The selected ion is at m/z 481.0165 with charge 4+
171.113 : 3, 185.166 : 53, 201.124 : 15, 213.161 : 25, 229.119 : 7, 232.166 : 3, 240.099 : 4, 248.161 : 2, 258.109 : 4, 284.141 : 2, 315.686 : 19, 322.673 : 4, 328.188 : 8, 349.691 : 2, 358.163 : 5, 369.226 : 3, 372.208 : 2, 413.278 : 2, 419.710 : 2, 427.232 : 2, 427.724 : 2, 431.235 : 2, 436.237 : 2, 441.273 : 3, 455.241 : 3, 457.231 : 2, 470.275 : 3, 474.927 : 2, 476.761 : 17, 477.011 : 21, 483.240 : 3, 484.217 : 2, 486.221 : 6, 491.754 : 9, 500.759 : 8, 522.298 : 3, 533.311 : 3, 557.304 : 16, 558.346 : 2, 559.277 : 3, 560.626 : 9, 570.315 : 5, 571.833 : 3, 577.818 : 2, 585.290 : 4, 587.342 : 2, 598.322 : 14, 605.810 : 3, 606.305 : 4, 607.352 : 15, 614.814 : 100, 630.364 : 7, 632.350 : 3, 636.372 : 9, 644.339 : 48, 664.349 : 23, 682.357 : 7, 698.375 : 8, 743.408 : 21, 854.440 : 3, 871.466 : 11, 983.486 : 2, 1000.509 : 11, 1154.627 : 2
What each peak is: 248.161 y2 +TK, 533.311 y4 +WV, 630.364 y5 +P, 315.686 y5(2+), 682.357 y12(2+), 455.241 y12(3+), 560.626 y15(3+) +GMK, 598.322 y16(3+) +L, 558.346 b5, 1154.627 b11, 577.818 b11(2+), 431.235 b12(3+) +H, 476.761 p-17(4+), 477.011 p-17(4+) 13C
Leading candidate: KLGMKPGEAIEHPWVTK
Certainty: very likely
PTMs: none; Chemical formula: C88H141N23O23S; Monoisotopic mass: 1920.0291 Da; Precursor mass error: +4.0 ppm; Explained intensity: 19%; Cleavages seen: 7 of 16; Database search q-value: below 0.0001; Protein: Protein translocase subunit SecA (secA, Q8X996); Residues: 609-625; Taxon: Escherichia coli; Measured neutral mass: 1920.037 Da; Order not fixed by the main ion series: G3-K5, P6-E11, W14-V15, T16-K17

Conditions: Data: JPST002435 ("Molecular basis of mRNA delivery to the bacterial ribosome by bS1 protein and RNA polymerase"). Organism(s): Escherichia coli. Recorded for this sample: fraction: peptide SEC fraction 10. Digestion of the proteins employed trypsin. The instrument in this experiment was Orbitrap Fusion Lumos; ions were fragmented by HCD.